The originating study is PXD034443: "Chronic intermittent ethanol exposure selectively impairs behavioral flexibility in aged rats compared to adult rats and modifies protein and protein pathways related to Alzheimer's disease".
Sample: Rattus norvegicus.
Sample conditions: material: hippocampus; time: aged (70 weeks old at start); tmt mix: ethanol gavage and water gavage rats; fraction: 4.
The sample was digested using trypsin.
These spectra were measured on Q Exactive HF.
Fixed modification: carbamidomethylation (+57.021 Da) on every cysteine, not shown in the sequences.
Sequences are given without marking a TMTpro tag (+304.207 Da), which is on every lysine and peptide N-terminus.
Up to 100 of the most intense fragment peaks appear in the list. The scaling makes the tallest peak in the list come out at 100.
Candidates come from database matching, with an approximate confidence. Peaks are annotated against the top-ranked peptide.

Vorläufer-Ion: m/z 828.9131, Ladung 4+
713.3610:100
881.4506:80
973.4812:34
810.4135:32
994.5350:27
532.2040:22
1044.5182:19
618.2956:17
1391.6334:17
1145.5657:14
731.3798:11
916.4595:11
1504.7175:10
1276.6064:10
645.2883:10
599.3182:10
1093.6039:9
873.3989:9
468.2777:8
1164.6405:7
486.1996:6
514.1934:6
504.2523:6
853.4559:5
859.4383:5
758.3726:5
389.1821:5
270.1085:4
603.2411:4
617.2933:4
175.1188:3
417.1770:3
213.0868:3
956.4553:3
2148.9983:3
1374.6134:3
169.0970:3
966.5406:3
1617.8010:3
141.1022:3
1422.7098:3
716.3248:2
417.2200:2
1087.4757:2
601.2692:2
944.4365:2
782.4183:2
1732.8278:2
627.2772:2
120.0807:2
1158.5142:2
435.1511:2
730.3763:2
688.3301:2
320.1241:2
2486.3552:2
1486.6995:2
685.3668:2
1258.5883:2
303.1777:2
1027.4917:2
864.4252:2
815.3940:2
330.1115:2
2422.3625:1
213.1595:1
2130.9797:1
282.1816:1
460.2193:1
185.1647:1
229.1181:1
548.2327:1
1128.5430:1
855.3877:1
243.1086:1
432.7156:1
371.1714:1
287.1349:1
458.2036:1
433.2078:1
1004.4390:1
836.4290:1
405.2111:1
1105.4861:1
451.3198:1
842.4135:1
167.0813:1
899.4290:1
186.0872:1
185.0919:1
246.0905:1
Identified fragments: 175.1188 = y1 +R, 303.1777 = y2 +Q, 417.2200 = y3 +N, 504.2523 = y4 +S, 618.2956 = y5 +N, 731.3798 = y6 +I, 859.4383 = y7 +Q, 916.4595 = y8 +G, 973.4812 = y9 +G, 1044.5182 = y10 +A, 1145.5657 = y11 +T, 1276.6064 = y12 +M, 1391.6334 = y13 +D, 1504.7175 = y14 +I, 1617.8010 = y15 +I, 1732.8278 = y16 +D, 2148.9983 = y20, 468.2777 = b1 +Y, 599.3182 = b2 +M, 713.3610 = b3 +N, 810.4135 = b4 +P, 881.4506 = b5 +A, 994.5350 = b6 +I, 1093.6039 = b7 +V, 1164.6405 = b8 +A, 601.2692 = y5-NH3, 842.4135 = y7-NH3, 899.4290 = y8-NH3, 956.4553 = y9-NH3, 1027.4917 = y10-NH3, 1128.5430 = y11-NH3, 1258.5883 = y12-H2O, 1374.6134 = y13-NH3, 1486.6995 = y14-H2O, 2130.9797 = y20-H2O, 864.4252 = b5-NH3, 685.3668 = a3, 782.4183 = a4, 853.4559 = a5, 966.5406 = a6, 141.1022 = int PA-CO, 169.0970 = int PA, 185.0919 = int PD-CO, 185.1647 = int IV-CO, 186.0872 = int GQ, 213.0868 = int PD, 213.1595 = int IV, 229.1181 = int DI, 243.1086 = int NQ, 246.0905 = int MN, 270.1085 = int PDG, 282.1816 = int PAI, 287.1349 = int TAGG, 320.1241 = int DGF, 417.1770 = int PDGF, 433.2078 = int GFDI, 435.1511 = int DGFD, 532.2040 = int PDGFD, 645.2883 = int PDGFDI, 120.0807 = immonium F
Suggested sequence: YMNPAIVAPDGFDIIDMTAGGQINSNQR, probability 99%
Modifications: only the fixed ones | Error: -0.2 ppm | Share of listed intensity explained: 88% | Bonds covered: 24 of 27 | Order taken from the database: P9-F12